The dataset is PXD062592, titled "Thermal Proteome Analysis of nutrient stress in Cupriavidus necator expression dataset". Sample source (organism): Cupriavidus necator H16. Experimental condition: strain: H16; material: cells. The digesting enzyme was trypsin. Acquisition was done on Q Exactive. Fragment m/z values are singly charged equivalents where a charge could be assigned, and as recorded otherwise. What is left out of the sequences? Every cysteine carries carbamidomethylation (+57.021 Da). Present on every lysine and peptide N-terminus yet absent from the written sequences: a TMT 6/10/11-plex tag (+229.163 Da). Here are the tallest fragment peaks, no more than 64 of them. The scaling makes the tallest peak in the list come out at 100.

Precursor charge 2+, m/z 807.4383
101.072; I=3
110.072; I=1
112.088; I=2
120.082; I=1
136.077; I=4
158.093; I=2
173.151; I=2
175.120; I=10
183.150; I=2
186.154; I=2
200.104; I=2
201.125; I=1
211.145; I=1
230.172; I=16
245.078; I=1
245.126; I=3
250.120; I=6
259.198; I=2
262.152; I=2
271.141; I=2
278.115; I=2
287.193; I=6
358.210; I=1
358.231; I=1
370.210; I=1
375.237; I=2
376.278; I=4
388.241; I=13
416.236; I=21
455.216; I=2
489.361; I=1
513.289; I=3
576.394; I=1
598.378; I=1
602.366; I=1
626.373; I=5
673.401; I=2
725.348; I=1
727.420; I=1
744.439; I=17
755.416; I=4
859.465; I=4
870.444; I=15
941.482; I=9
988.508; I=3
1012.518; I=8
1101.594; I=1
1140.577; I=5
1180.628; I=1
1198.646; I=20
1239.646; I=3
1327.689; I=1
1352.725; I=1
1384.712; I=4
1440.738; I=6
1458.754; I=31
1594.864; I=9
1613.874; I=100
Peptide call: GEPIEDAAQVISR (0.99)
Formula: C66[13C]4H117N18[15N]O24
Calculated mass: 1612.8623 Da
Backbone bonds with an ion: 12 of 12
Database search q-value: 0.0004
Organism: Cupriavidus necator
Precursor neutral mass: 1612.862 Da
Order taken from the database: none
Labelled peaks: immonium Q (101.072), immonium R-NH3 (112.088), y1-NH3+ (158.093), y1+ (175.120), internal PI-CO (183.150), internal AQ (200.104), internal IS (201.125), internal PI (211.145), intact tag (230.172), internal ED (245.078), y2-NH3+ (245.126), a1+ (259.198), y2+ (262.152), internal AAQ (271.141), b1+ (287.193), y3-NH3+ (358.210), internal AAQV (370.210), y3+ (375.237), a2+ (388.241), b2+ (416.236), internal PIED (455.216), b3+ (513.289), a4+ (598.378), y5+ (602.366), b4+ (626.373), y6+ (673.401), a5+ (727.420), y7+ (744.439), b5+ (755.416), y8+ (859.465), b6+ (870.444), b7+ (941.482), y9+ (988.508), b8+ (1012.518), y10+ (1101.594), b9+ (1140.577), y11-H2O+ (1180.628), y11+ (1198.646), b10+ (1239.646), y12+ (1327.689), b11+ (1352.725), p+ (1613.874)